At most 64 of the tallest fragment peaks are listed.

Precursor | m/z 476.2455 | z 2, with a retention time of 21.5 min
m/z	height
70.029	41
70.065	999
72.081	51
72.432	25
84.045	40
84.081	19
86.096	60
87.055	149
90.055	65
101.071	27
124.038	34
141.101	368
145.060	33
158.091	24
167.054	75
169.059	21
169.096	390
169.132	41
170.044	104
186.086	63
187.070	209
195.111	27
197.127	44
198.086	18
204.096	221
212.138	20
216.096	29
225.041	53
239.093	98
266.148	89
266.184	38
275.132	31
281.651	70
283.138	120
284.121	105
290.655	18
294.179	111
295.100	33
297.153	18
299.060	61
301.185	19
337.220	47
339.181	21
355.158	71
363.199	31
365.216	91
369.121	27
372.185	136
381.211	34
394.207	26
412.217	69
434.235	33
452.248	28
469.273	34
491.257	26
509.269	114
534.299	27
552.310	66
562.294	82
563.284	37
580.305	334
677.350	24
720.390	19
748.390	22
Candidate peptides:
- APPVSQPANA, very high
Modified residues: none; Formula: C41H66N12O14; Calculated mass: 950.4821 Da; Precursor error: -6.0 ppm; Intensity explained: 78%; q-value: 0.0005; Protein: HEAT repeat domain-containing protein (NITMOv2_1179, A0A0K2G9J4); Observed mass: 950.476 Da
Ions assigned:
* 90.055 = y1
* 204.096 = y2
* 275.132 = y3
* 372.185 = y4
* 169.096 = b2
* 266.148 = b3
* 365.216 = b4
* 452.248 = b5
* 580.305 = b6
* 748.390 = b8
* 186.086 = y2-H2O
* 187.070 = y2-NH3
* 355.158 = y4-NH3
* 434.235 = b5-H2O
* 562.294 = b6-H2O
* 563.284 = b6-NH3
* 141.101 = a2
* 337.220 = a4
* 552.310 = a6
* 169.132 = int(PV-CO)
* 195.111 = int(PP)
* 197.127 = int(PV)
* 198.086 = int(SQ-H2O)
* 216.096 = int(SQ)
* 283.138 = int(PAN)
* 294.179 = int(PPV)
* 297.153 = int(QPA)
* 381.211 = int(PPVS)
* 412.217 = int(PVSQ)
* 509.269 = int(PPVSQ)
* 70.065 = imm P
* 72.081 = imm V
* 84.045 = imm Q-NH3
* 87.055 = imm N
* 101.071 = imm Q

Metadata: The sample was sourced from Nitrospira moscoviensis. The digestion used trypsin. Data were collected on Q Exactive.